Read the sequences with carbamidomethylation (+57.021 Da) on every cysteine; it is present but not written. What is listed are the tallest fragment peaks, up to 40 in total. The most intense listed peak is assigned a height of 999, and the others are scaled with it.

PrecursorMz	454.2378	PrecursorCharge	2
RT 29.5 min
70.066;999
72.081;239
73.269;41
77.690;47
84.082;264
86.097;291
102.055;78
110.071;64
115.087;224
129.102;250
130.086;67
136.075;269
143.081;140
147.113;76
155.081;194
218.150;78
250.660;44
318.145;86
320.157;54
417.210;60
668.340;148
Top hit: AAPGYVMAK
Probability correct: 99%
Alternatives: n/a
Monoisotopic mass: 906.4633 Da; Mass error: -2.5 ppm; Intensity explained: 83%; Bond coverage: 4 of 8; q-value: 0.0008; Observed mass: 906.461 Da; Order not fixed by the main ion series: G4-M7
Annotated peaks: P immonium (70.066); V immonium (72.081); K-NH3 immonium (84.082); a2 (115.087); y1-H2O (129.102); y1-NH3 (130.086); Y immonium (136.075); b2 (143.081); y1 (147.113); internal-PG (155.081); y2 (218.150); internal-PGY (318.145); internal-PGYV (417.210); y6 (668.340)

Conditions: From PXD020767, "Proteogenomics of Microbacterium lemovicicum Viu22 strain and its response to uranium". The sample under study is from Microbacterium sp. LEw-1055. The sample: strain: Viu22. The peptides result from digestion with trypsin. The peptides were measured on Q Exactive HF.